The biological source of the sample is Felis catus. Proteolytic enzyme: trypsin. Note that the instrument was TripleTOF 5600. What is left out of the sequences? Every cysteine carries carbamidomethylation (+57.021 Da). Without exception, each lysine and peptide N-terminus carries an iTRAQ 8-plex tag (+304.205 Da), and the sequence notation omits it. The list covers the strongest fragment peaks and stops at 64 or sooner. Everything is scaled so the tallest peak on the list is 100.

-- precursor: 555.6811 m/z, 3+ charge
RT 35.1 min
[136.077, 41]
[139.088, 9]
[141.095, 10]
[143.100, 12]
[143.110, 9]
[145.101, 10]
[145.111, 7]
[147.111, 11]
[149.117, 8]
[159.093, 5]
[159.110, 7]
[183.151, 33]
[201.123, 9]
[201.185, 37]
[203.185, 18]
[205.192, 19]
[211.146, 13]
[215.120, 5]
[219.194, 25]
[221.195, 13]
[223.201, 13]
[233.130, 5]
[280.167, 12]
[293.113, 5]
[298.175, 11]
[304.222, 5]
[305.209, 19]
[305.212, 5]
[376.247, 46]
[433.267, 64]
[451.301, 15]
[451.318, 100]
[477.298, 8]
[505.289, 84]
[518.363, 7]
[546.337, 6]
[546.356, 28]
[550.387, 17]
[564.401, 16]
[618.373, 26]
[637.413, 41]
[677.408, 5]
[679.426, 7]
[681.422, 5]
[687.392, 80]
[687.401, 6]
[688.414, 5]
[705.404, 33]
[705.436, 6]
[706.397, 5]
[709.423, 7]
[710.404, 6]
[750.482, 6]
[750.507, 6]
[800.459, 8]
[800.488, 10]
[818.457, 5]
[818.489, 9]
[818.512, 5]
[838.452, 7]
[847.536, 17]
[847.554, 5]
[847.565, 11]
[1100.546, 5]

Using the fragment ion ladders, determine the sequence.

The precursor ion at m/z 555.6811 carries charge 3+, so its neutral mass is 1664.021 Da.

Reading the y ions from the C-terminus, with water plus a proton (19.018) as the start:
y1 451.318: +432.300 = K(+304.21)
y2 550.387: +99.069 = V
y3 637.413: +87.026 = S
y4 750.507: +113.094 = L/I
y5 847.554: +97.047 = P
Taking the last y ion from MH+ leaves 817.47 = unidentified residues

For the b series, read from the N-terminus and start from a proton (1.007):
b1 376.247: +375.240 = A with the terminal +304.21
b2 505.289: +129.042 = E
b3 618.373: +113.084 = L/I
b4 705.404: +87.031 = S
b5 818.489: +113.085 = L/I

The matching peptide is AEISIPLSVK; 1664.033 Da is its calculated mass. The ladders do not distinguish L from I.

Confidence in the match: 0.99
Peak assignments: 451.318: y(1) +K | 550.387: y(2) +V | 637.413: y(3) +S | 750.507: y(4) +L | 847.554: y(5) +P | 376.247: b(1) +A | 505.289: b(2) +E | 618.373: b(3) +I | 705.404: b(4) +S | 818.489: b(5) +I | 687.401: b(4)-H2O | 800.488: b(5)-H2O | 477.298: a(2) | 677.408: a(4) | 280.167: int SIP-H2O | 298.175: int SIP | 305.212: cleaved tag